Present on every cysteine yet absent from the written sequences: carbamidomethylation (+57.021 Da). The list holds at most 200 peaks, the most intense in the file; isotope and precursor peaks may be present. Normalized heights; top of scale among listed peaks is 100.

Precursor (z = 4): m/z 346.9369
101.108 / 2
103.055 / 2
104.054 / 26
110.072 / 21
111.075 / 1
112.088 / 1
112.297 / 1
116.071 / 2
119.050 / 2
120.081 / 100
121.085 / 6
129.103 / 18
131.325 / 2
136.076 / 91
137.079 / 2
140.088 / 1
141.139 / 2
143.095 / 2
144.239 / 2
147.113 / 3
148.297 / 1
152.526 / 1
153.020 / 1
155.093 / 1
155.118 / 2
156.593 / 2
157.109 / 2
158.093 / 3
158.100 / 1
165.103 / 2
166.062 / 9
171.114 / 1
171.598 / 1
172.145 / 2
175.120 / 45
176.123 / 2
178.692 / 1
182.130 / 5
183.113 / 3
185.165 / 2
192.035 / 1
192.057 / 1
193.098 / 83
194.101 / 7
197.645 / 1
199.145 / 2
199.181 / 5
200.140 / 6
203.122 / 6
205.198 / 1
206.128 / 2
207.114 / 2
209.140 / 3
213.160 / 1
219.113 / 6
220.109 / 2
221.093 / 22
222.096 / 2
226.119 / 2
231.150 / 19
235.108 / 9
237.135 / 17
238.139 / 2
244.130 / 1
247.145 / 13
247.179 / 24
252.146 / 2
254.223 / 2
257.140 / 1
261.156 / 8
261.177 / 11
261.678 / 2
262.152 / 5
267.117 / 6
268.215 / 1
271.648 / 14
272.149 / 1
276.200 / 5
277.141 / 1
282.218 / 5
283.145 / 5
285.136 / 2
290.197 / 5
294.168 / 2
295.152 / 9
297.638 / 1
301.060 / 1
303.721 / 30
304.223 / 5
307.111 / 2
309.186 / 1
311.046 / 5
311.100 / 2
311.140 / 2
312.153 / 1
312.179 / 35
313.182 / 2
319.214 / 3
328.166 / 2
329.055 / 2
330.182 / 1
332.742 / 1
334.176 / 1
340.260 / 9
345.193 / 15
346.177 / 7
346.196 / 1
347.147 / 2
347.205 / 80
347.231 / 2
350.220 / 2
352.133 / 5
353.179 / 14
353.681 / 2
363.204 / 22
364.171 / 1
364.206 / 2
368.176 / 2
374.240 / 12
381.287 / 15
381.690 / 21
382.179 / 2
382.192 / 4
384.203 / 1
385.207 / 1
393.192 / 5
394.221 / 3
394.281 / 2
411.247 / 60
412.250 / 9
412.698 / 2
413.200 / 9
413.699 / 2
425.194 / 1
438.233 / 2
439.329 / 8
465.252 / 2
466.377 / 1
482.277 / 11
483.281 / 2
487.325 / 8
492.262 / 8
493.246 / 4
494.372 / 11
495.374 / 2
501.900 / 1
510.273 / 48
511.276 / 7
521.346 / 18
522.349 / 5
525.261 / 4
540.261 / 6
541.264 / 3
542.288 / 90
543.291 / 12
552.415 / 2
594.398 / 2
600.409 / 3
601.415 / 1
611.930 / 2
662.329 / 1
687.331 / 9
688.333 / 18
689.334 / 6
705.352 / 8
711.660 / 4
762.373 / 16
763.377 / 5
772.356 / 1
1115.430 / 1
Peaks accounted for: 175.120 y1 +R, 312.179 y2 +H, 156.593 y2++, 411.247 y3 +V, 206.128 y3++, 542.288 y4 +M, 271.648 y4++, 705.352 y5 +Y, 353.179 y5++, 762.373 y6 +G, 381.690 y6++, 438.233 y7++ +L, 200.140 b2 +KA, 363.204 b3 +Y, 510.273 b4 +F, 157.109 y1-H2O, 158.093 y1-NH3, 294.168 y2-H2O, 295.152 y2-NH3, 394.221 y3-NH3, 525.261 y4-NH3, 182.130 b2-H2O, 183.113 b2-NH3, 345.193 b3-H2O, 492.262 b4-H2O, 493.246 b4-NH3, 101.108 a1, 172.145 a2, 482.277 a4, 171.114 internal LG, 193.098 internal GY-CO, 207.114 internal AY-CO, 209.140 internal VH-CO, 221.093 internal GY, 235.108 internal AY, 237.135 internal VH, 283.145 internal YF-CO, 311.140 internal YF, 334.176 internal LGY, 352.133 internal GYM, 368.176 internal MVH, 382.179 internal AYF, 104.054 imm M, 110.072 imm H, 112.088 imm R-NH3, 120.081 imm F, 136.076 imm Y, 111.075 imm H isotope, 121.085 imm F isotope, 137.079 imm Y isotope, 176.123 y1 isotope, 194.101 internal GY-CO isotope, 222.096 internal GY isotope, 238.139 internal VH isotope, 272.149 y4++ isotope, 313.182 y2 isotope, 346.196 b3-H2O isotope, 353.681 y5++ isotope, 364.206 b3 isotope, 382.192 y6++ isotope, 412.250 y3 isotope, 483.281 a4 isotope, 511.276 b4 isotope, 543.291 y4 isotope, 763.377 y6 isotope
Match: KAYFLGYMVHR [99%]
Modifications: none
Elemental formula: C66H97N17O14S
Calculated monoisotopic mass: 1383.7122 Da
Share of listed intensity explained: 64%
Cleavages seen: 9 of 10
Species: Homo sapiens
Measured neutral mass: 1383.718 Da
Residues the ladder does not order: K1-A2

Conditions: Source organism: Homo sapiens. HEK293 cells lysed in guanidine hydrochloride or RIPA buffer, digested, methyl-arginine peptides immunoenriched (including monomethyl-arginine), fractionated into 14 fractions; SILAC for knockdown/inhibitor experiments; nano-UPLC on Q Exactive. Peptides were produced with trypsin as the protease. Ion dissociation was performed by HCD.